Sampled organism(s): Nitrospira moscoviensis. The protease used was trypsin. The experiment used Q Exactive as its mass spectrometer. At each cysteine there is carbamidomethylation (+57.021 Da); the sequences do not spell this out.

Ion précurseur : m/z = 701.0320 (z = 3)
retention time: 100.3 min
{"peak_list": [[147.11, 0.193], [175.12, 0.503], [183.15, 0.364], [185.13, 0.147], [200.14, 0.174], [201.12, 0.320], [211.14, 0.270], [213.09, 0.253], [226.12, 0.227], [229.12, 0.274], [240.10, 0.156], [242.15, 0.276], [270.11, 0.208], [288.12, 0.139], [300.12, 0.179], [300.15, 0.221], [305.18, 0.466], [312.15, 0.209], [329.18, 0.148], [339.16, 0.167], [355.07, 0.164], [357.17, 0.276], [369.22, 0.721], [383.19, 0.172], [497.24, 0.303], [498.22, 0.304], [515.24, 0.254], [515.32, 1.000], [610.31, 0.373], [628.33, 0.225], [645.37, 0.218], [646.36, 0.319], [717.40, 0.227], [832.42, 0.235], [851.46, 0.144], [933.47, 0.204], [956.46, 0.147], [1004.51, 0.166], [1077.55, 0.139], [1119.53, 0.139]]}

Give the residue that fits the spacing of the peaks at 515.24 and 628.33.
The match is leucine or isoleucine (L/I): gap 113.09, residue mass 113.08.

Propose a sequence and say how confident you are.
QSIADILQLDATDAMPISAK
Confidence: almost certain

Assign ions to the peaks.
147.11: y1+, 183.15: PI-CO internal, 185.13: IA internal, 200.14: y2-H2O+, 201.12: y2-NH3+, 211.14: PI internal, 229.12: DI internal, 242.15: LQ internal, 270.11: DAT-H2O internal, 288.12: DAT internal, 300.15: IAD internal, 305.18: y3+, 312.15: b3-NH3+, 329.18: b3+, 383.19: b4-NH3+, 497.24: b5-H2O+, 498.22: b5-NH3+, 515.24: b5+, 515.32: y5+, 610.31: b6-H2O+, 628.33: b6+, 646.36: y6+, 717.40: y7+, 832.42: y8+, 851.46: b8-H2O+, 933.47: y9+, 1004.51: y10+, 1119.53: y11+

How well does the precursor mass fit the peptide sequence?
By calculation the m/z is 701.0330, which means an error of -1.5 ppm.

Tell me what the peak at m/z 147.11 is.
The identity of the m/z 147.11 peak is y1+: the last residue (K), charge 1+.

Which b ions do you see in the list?
b3, b5 and b6.

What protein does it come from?
Elongation factor 4 (lepA, A0A0K2GGF0), residues 146 to 165.